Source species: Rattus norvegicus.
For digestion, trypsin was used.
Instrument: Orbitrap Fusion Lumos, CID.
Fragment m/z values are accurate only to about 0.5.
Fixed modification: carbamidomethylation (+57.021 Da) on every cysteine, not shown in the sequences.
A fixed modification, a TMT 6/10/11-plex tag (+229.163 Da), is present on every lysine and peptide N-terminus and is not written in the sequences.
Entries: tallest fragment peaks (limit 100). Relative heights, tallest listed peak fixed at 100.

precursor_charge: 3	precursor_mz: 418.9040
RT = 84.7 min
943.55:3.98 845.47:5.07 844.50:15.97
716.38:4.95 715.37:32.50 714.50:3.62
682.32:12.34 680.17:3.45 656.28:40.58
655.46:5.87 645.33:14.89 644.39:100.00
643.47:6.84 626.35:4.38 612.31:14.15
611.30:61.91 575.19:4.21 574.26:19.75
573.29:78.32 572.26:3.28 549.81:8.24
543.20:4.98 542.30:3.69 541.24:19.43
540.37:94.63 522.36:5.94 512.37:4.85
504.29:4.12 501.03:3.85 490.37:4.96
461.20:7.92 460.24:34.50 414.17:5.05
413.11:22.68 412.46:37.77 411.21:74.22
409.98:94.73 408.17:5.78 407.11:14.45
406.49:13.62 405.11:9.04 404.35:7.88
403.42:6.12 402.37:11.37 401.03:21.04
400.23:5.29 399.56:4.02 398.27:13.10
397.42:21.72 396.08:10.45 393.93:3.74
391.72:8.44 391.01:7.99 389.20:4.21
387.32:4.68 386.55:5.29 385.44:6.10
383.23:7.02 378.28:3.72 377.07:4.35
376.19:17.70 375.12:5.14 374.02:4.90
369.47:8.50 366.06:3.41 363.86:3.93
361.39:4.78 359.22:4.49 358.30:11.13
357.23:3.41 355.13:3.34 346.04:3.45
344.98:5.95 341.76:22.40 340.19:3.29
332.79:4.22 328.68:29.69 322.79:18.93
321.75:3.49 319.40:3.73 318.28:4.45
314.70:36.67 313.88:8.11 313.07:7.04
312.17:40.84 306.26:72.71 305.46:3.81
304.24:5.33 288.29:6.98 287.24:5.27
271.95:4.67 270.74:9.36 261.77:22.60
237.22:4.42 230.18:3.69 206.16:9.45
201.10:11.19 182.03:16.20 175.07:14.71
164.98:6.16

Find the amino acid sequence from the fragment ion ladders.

The 3+ precursor at m/z 418.9040 corresponds to a neutral mass of 1253.690 Da.

y ladder as read from the C-terminus, with water plus a proton (19.018) as the base:
y1 175.07: +156.05 = R
y2 312.17: +137.10 = H
y3 411.21: +99.04 = V
y4 540.37: +129.16 = E
y5 611.30: +70.93 = A
y6 682.32: +71.02 = A
Gap between the last y ion and the whole peptide (MH+): 572.38 = a gap (residues unknown)

Take a proton (1.007) as the start and read the b series from the N-terminus:
b2 460.24: +459.23 = maybe D + D, or E + T, or M + V, after taking off the terminal +229.16; order not shown
b3 573.29: +113.05 = L/I
b4 644.39: +71.10 = A
b5 715.37: +70.98 = A
b6 844.50: +129.13 = E
b7 943.55: +99.05 = V
Spacing between the final b ion and MH+ minus water: 293.14 = maybe H + R; order not shown

That gives <459.23>LAAEVHR; these steps do not settle the rest. L stands for leucine or isoleucine, which have the same mass.

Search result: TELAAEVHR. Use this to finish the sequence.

The gap of 459.23 is [TMT6plex]-TE, calculated 459.253.
The whole peptide comes to 1253.693 Da, against 1253.690 measured.

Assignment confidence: very high, 99%
Labelled peaks: 175.07 -> y1, 312.17 -> y2, 411.21 -> y3, 206.16 -> y3^2+, 540.37 -> y4, 270.74 -> y4^2+, 611.30 -> y5, 306.26 -> y5^2+, 682.32 -> y6, 341.76 -> y6^2+, 460.24 -> b2, 573.29 -> b3, 644.39 -> b4, 322.79 -> b4^2+, 715.37 -> b5, 358.30 -> b5^2+, 844.50 -> b6, 943.55 -> b7, 261.77 -> y4-H2O^2+, 313.88 -> b4-H2O^2+, 413.11 -> precursor-H2O^3+, 461.20 -> b2 13C, 541.24 -> y4 13C, 574.26 -> b3 13C, 612.31 -> y5 13C, 645.33 -> b4 13C, 716.38 -> b5 13C, 845.47 -> b6 13C